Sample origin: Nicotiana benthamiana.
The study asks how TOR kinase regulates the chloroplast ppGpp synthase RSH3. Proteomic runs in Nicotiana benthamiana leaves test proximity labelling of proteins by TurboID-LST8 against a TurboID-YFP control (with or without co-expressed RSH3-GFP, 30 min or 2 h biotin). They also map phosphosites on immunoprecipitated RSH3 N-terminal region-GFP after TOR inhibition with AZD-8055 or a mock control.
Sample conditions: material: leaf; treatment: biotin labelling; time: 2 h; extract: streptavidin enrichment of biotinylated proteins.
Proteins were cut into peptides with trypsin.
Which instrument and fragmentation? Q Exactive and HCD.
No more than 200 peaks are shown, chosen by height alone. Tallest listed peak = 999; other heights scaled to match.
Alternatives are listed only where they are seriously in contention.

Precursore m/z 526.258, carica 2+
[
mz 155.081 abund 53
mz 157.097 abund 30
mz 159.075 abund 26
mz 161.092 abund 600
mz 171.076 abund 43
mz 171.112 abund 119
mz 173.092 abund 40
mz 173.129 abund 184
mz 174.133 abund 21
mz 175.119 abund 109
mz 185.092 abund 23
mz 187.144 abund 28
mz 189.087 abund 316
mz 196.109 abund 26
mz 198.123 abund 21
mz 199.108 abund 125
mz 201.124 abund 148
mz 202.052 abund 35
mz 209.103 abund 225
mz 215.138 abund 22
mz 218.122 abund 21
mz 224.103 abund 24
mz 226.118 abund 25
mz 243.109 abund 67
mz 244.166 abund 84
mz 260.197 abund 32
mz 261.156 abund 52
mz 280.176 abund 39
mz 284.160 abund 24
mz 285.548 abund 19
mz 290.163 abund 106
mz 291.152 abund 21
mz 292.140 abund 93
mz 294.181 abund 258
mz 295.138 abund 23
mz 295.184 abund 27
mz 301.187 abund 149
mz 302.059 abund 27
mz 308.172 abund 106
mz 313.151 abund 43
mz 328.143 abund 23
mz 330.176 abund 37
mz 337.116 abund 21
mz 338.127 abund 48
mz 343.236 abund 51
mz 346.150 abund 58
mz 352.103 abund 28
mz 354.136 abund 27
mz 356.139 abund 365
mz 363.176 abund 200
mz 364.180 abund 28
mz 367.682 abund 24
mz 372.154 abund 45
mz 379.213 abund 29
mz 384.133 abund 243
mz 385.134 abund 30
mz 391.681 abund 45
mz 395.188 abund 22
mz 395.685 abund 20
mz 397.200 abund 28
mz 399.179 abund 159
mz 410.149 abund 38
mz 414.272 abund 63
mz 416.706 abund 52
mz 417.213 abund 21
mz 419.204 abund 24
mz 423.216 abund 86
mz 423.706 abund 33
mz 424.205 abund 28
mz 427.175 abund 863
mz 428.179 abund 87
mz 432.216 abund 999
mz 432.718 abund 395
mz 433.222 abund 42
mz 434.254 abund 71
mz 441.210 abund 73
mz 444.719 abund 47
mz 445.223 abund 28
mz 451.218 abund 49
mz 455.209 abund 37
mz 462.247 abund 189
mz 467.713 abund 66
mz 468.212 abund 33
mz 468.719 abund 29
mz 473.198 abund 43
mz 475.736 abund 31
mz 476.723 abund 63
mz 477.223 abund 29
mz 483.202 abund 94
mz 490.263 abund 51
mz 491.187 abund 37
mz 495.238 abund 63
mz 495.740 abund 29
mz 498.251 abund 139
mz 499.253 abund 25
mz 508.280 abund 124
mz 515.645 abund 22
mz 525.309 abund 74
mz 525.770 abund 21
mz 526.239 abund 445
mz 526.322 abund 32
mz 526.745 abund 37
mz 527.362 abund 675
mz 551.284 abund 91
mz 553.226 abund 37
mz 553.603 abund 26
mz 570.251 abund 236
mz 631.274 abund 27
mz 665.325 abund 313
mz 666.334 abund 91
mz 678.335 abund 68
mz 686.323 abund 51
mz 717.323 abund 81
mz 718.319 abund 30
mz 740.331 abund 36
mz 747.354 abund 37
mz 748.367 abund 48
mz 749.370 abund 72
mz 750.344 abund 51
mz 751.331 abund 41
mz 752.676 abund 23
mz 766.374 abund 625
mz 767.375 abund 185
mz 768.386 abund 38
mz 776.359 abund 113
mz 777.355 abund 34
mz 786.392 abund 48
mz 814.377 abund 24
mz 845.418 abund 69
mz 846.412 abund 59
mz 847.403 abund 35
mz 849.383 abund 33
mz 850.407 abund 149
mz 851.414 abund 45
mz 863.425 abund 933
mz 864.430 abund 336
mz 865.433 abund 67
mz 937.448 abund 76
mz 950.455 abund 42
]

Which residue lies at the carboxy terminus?
Lysine (K)

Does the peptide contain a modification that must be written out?
No.

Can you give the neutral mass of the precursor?
1050.501 Da, from (m/z − 1.00728) × 2.

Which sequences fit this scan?
* TSPTNQEFK [0.99]

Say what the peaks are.
mz,ion
161.092,a_2
171.076,b_2-H2O
189.087,b_2
294.181,y_2
295.138,internal-PTN-H2O
295.184,y_2 13C
313.151,internal-PTN
372.154,internal-NQE
423.706,y_7-NH3 2+
424.205,y_7-NH3 2+ 13C
432.216,y_7 2+
432.718,y_7 2+ 13C
433.222,y_7 2+ 13C2
441.210,internal-PTNQ
473.198,internal-TNQE
475.736,y_8 2+
551.284,y_4
570.251,internal-PTNQE
665.325,y_5
666.334,y_5 13C
717.323,internal-PTNQEF
748.367,y_6-H2O
766.374,y_6
767.375,y_6 13C
845.418,y_7-H2O
863.425,y_7
864.430,y_7 13C
865.433,y_7 13C2
950.455,y_8